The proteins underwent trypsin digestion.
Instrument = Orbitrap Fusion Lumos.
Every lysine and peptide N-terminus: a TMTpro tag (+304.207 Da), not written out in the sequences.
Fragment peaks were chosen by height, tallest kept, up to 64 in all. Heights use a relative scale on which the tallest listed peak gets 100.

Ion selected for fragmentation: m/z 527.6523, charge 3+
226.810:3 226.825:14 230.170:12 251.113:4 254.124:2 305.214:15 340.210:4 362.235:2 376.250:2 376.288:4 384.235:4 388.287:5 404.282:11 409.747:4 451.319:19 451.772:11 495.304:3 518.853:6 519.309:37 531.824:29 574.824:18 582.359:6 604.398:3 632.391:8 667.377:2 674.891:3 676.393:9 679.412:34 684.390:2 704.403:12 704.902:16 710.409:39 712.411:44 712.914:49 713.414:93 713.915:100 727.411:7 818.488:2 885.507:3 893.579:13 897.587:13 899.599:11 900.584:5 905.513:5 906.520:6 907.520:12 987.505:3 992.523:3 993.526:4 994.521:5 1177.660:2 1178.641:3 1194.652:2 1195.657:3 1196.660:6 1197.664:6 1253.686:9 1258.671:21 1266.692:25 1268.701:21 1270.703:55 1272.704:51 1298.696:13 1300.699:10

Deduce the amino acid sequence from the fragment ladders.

The precursor at m/z 527.6523, charge 3+, has a neutral mass of 1579.935 Da.

y-ion ladder, read starting at the C-terminus, from H2O plus a proton (19.018):
y1 451.319: +432.301 = K(+304.21)
y2 582.359: +131.040 = M
y3 679.412: +97.053 = P
y(n) 1177.660: +498.248 = unidentified residues
Last y ion to whole peptide (MH+): 403.28 = V with the terminal +304.21

Start at 1.007 (a proton) and follow the b series from the N-terminus:
b1 404.282: +403.275 = V with the terminal +304.21
b2 519.309: +115.027 = D
b3 632.391: +113.082 = L/I

b 632.391 plus y 679.412 differs from the neutral mass plus two protons by 270.15 = a gap, perhaps N + R

Result: VDL<gap 270.15>PMK, incomplete where a mass is shown. L stands for leucine or isoleucine, which have the same mass.

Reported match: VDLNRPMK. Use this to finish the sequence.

- NR: calculated 270.144, observed 270.15
Calculated mass 1579.937 Da; observed 1579.935 Da.

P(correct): 99%
Assigned peaks:
451.319 → y1
582.359 → y2
679.412 → y3
340.210 → y3(2+)
531.824 → y6(2+)
1177.660 → y7
404.282 → b1
519.309 → b2
632.391 → b3
451.772 → b5(2+)
818.488 → y4-NH3
409.747 → y4-NH3(2+)
885.507 → b5-NH3
376.288 → a1
604.398 → a3
305.214 → tag ion